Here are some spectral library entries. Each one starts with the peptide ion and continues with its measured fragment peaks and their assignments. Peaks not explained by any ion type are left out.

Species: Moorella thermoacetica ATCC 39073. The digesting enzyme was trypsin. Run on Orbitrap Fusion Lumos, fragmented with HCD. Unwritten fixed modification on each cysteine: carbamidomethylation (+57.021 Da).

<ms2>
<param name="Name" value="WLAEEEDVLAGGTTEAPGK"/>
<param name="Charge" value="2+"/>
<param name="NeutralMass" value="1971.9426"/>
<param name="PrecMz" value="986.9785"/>
<peak_mz>129.1019 147.1131 159.0912 185.1283 204.1341 272.1758 300.1713 301.1872 330.1301 371.2083 372.2239 602.3121 760.3796 817.4058 888.4435 1001.5281 1100.5905 1215.6240</peak_mz>
<rel_int>157 212 216 132 174 644 383 1000 126 140 382 132 115 476 331 362 132 188</rel_int>
<assignment>"y1-H2O+" "y1+" "imm. W" "internal LA" "y2+" "a2+" "b2+" "y3+" "internal AEE" "b3+" "y4+" "y6+" "y8+" "y9+" "y10+" "y11+" "y12+" "y13+"</assignment>
</ms2>
Confidence: 99%

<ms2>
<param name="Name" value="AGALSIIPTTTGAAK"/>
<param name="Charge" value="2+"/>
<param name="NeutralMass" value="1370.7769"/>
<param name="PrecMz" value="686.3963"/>
<peak_mz>129.1026 200.1033 201.1234 285.1925 313.1884 346.2067 382.2089 400.2202 495.2929 513.3046 529.2599 548.3075 728.3938 746.4052 859.4880 972.5775 1059.6060</peak_mz>
<rel_int>85 192 60 90 74 59 304 81 119 59 54 57 49 1000 423 163 310</rel_int>
<assignment>"y1-H2O+" "b3+" "y2-NH3+" "a4+" "b4+" "y4+" "b5-H2O+" "b5+" "b6-H2O+" "b6+" "internal PTTTGA" "y6+" "y8-H2O+" "y8+" "y9+" "y10+" "y11+"</assignment>
</ms2>
Confidence: 99%

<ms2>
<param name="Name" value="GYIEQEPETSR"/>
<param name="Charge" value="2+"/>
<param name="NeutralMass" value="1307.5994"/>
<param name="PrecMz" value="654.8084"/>
<peak_mz>136.0761 175.1191 193.0972 215.1393 221.0920 240.0986 243.1344 258.1092 262.1509 295.1514 334.1760 363.1984 500.2367 572.2683 589.2940 700.3224 718.3368 828.3856 829.3696 846.3945 957.4295 958.4033 975.4374 1088.5194</peak_mz>
<rel_int>103 157 349 74 312 79 139 110 51 86 141 84 53 65 1000 46 389 76 107 672 145 48 847 176</rel_int>
<assignment>"imm. Y" "y1+" "a2+" "internal IE-CO" "b2+" "internal EQ-H2O" "internal IE" "internal EQ" "y2+" "y5++" "b3+" "y3+" "internal IEQE" "y5-NH3+" "y5+" "y6-H2O+" "y6+" "y7-H2O+" "y7-NH3+" "y7+" "y8-H2O+" "y8-NH3+" "y8+" "y9+"</assignment>
</ms2>
Confidence: 99%